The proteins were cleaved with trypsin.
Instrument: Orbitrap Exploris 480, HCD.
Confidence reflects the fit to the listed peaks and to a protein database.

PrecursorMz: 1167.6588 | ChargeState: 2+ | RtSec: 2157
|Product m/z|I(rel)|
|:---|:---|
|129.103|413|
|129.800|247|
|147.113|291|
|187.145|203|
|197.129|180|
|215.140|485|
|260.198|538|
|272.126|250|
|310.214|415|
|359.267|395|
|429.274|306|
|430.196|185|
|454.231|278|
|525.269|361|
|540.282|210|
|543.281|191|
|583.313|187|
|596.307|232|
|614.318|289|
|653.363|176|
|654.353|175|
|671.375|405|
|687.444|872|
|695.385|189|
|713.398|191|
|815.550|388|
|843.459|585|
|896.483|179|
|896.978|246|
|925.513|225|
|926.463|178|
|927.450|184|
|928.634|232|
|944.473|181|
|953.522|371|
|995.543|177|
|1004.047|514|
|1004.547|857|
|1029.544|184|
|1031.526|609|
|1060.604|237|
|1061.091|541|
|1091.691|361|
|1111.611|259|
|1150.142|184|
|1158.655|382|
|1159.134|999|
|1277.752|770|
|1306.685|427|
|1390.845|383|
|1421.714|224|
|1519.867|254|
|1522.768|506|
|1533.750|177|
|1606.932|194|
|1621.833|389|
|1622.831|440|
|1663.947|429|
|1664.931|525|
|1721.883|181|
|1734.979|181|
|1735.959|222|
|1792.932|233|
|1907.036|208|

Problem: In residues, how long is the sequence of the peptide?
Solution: Residue count: 23.

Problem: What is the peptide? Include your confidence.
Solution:
1. ITITGNAGSELGEYLKGGTIVIK (prob. 99%)

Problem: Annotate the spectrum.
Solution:
y1-18 129.10
y1 147.11
a2 187.15
b2-18 197.13
b2 215.14
y2 260.20
b3-18 310.21
y3 359.27
b4 429.27
b6-17 583.31
b7-18 653.36
b7-17 654.35
b7 671.38
y7 687.44
y8 815.55
b10-18 926.46
b10-17 927.45
y9 928.63
b10 944.47
y19^2+ 953.52
y20-17^2+ 995.54
y20^2+ 1004.05
y20^2+ isotope 1004.55
b21-17^2+ 1029.54
y21^2+ 1060.60
y10 1091.69
parent-18^2+ 1158.66
parent-17^2+ 1159.13
y12 1277.75
y13 1390.85
y14 1519.87
y15 1606.93
y16 1663.95
y17 1734.98